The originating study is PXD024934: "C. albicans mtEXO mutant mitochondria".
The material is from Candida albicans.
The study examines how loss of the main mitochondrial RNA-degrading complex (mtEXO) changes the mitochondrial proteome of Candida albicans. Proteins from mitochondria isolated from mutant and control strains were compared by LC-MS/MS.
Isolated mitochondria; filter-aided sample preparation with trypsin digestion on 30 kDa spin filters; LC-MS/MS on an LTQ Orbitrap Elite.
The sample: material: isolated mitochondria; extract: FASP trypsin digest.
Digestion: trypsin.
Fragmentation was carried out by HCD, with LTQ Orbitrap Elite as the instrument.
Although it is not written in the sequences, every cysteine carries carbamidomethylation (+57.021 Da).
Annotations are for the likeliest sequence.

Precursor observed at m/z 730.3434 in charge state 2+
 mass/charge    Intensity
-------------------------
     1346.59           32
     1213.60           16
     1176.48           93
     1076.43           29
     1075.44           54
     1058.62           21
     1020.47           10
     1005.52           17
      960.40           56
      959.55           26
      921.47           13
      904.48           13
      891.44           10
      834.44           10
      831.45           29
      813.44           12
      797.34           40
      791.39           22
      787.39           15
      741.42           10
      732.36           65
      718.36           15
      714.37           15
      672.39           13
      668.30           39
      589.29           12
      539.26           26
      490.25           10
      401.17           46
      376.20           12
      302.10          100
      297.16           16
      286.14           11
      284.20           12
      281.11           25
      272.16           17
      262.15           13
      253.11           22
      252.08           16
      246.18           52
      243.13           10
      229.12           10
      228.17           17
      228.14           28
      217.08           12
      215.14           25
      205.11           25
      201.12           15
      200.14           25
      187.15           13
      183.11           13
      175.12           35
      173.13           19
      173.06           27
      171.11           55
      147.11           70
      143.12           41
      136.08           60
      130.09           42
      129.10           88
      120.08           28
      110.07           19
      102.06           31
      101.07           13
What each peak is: 175.12 is y1 +R | 262.15 is y2 +S | 376.20 is y3 +N | 539.26 is y4 +Y | 668.30 is y5 +E | 797.34 is y6 +E | 1075.44 is y8 +DY | 1176.48 is y9 +T | 1346.59 is y11 +GI | 171.11 is b2 +IG | 284.20 is b3 +I | 143.12 is a2 | 272.16 is GIT internal | 102.06 is immonium E | 136.08 is immonium Y
Suggested sequence: IGITDYEEYNSR (99%)
Modified residues: none | Elemental formula: C63H94N16O24 | Calculated monoisotopic mass: 1458.6627 Da | Bonds covered: 10 of 11 | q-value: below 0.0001 | Neutral mass: 1458.672 Da
Probable co-eluting peptide: DGEVVKIEVEDVK (2+, m/z 729.89): 147.11 is y1 | 173.06 is b2 | 246.18 is y2 | 302.10 is b3 | 401.17 is b4 | 490.25 is y4 | 718.36 is y6 | 741.42 is b7 | 831.45 is y7 | 959.55 is y8 | 1058.62 is y9 | 1213.60 is b11